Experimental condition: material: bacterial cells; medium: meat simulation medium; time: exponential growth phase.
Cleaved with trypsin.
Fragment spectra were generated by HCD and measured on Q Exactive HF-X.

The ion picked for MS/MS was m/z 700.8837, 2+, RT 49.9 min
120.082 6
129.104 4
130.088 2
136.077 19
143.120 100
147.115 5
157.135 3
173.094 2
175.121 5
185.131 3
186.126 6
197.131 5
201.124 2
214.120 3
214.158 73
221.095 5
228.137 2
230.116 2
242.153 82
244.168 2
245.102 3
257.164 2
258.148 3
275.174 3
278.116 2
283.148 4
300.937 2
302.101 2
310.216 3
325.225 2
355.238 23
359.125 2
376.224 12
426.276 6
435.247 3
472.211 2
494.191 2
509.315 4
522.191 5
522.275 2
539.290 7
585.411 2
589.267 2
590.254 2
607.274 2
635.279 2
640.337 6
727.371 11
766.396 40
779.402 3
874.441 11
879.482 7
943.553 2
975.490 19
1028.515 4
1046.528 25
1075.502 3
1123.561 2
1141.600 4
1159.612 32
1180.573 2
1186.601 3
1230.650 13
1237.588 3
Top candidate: (+57.02)-IALATFSTYTQK
Confidence: more likely than not, 80%
Could also be: nothing close
Measured neutral mass: 1399.753 Da
Peak assignments:
120.082 6 imm. F
129.104 4 y1-H2O
130.088 2 y1-NH3
136.077 19 imm. Y
143.120 100 a1
147.115 5 y1
157.135 3 int(AL-CO)
173.094 2 int(AT)
175.121 5 none
185.131 3 int(AL)
186.126 6 none
197.131 5 none
201.124 2 none
214.120 3 none
214.158 73 a2
221.095 5 none
228.137 2 none
230.116 2 int(TQ)
242.153 82 b2
244.168 2 none
245.102 3 none
257.164 2 y2-H2O
258.148 3 y2-NH3
275.174 3 y2
278.116 2 none
283.148 4 none
300.937 2 none
302.101 2 none
310.216 3 none
325.225 2 none
355.238 23 b3
359.125 2 none
376.224 12 y3
426.276 6 b4
435.247 3 none
472.211 2 none
494.191 2 none
509.315 4 b5-H2O
522.191 5 none
522.275 2 none
539.290 7 y4
585.411 2 none
589.267 2 none
590.254 2 none
607.274 2 none
635.279 2 none
640.337 6 y5
727.371 11 y6
766.396 40 none
779.402 3 none
874.441 11 y7
879.482 7 none
943.553 2 none
975.490 19 y8
1028.515 4 y9-H2O
1046.528 25 y9
1075.502 3 none
1123.561 2 none
1141.600 4 y10-H2O
1159.612 32 y10
1180.573 2 none
1186.601 3 none
1230.650 13 y11
1237.588 3 none